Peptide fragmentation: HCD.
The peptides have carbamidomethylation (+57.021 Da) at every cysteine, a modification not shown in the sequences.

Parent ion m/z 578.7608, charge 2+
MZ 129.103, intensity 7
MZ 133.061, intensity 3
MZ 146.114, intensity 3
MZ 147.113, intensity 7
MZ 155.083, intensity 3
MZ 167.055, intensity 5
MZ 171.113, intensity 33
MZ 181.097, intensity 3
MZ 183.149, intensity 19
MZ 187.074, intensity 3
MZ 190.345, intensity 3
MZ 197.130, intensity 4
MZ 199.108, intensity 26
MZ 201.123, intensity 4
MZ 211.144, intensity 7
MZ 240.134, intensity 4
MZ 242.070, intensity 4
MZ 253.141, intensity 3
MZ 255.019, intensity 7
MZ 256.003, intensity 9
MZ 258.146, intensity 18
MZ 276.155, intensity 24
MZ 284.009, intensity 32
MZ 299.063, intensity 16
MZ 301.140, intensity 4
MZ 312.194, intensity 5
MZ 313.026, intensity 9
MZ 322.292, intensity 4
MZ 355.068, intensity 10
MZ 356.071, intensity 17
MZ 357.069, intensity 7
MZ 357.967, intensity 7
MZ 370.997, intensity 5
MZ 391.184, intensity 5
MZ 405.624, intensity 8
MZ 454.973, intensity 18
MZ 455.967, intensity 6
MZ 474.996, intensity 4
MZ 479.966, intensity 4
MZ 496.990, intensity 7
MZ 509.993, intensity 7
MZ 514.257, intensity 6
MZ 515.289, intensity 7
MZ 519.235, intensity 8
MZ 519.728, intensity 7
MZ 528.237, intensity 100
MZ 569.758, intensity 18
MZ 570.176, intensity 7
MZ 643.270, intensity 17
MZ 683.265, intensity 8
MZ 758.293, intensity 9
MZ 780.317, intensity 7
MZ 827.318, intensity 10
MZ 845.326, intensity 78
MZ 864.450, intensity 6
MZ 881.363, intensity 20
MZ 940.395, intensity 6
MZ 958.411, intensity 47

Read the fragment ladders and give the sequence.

Neutral mass 1155.507 Da (precursor m/z 578.7608, 2+).

Start at 19.018 (water plus a proton) and follow the y series from the C-terminus:
y1 147.113: +128.095 = K
y2 276.155: +129.042 = E
y3 391.184: +115.029 = D
y4 528.237: +137.053 = H
y5 643.270: +115.033 = D
y6 758.293: +115.023 = D
y7 845.326: +87.033 = S
y8 958.411: +113.085 = L/I
Gap between the last y ion and the whole peptide (MH+): 198.10 = possibly P + T (order not shown)

Start at 1.007 (a proton) and follow the b series from the N-terminus:
b2 199.108: +198.101 = possibly P + T (order not shown)
b3 312.194: +113.086 = L/I
b5 514.257: +202.063 = possibly A + M, or D + S (order not shown)
b(n) 881.363: +367.106 = unidentified residues
Mass difference, last b ion to MH+ minus H2O: 257.14 = possibly E + K, or R + T (order not shown)

So far the sequence reads [198.101 Da]LSDDHDEK, with masses in place of the unread parts. Any L could be I.

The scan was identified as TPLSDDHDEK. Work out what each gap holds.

TP weighs 198.100, for the gap of 198.101.
The whole peptide comes to 1155.504 Da, against 1155.507 measured.

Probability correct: 0.99
Marked peaks: 147.113 (y1); 276.155 (y2); 391.184 (y3); 528.237 (y4); 643.270 (y5); 758.293 (y6); 845.326 (y7); 958.411 (y8); 199.108 (b2); 312.194 (b3); 514.257 (b5); 881.363 (b8); 129.103 (y1-H2O); 258.146 (y2-H2O); 827.318 (y7-H2O); 940.395 (y8-H2O); 519.235 (y9-H2O²⁺); 519.728 (y9-NH3²⁺); 181.097 (b2-H2O); 171.113 (a2); 569.758 (p-H2O²⁺); 183.149 (internal PL-CO); 201.123 (internal LS); 211.144 (internal PL)